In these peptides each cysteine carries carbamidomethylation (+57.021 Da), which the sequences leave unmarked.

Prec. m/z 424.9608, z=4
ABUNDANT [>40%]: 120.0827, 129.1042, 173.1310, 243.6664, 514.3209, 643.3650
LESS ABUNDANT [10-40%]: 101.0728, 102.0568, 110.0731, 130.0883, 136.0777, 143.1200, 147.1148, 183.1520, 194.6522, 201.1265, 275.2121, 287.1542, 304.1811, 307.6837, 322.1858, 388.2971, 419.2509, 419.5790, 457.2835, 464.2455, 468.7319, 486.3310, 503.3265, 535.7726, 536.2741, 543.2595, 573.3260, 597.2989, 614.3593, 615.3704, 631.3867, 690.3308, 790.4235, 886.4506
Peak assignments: {"y5": 597.30, "y9^2+": 468.73, "b5": 543.26, "b6 +F": 690.33, "immonium H": 110.07, "immonium F": 120.08}
Potential peptides: {"REGEAFAPGANPMHGR": 0.90}
Modified residues: none | Chemical formula: C71H109N25O22S | Precursor mass error: +14.2 ppm | Cleavages seen: 4 of 15 | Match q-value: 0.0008 | Measured neutral mass: 1695.814 Da | Residues the ladder does not order: R1-A5, P8-N11, P12-R16

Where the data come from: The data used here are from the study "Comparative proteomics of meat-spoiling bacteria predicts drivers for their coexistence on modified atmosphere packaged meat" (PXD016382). Conditions of this sample: material: bacterial cells; medium: meat simulation medium; time: exponential growth phase. Enzyme used for proteolysis: trypsin. MS2 spectra: HCD, acquired on Q Exactive HF-X.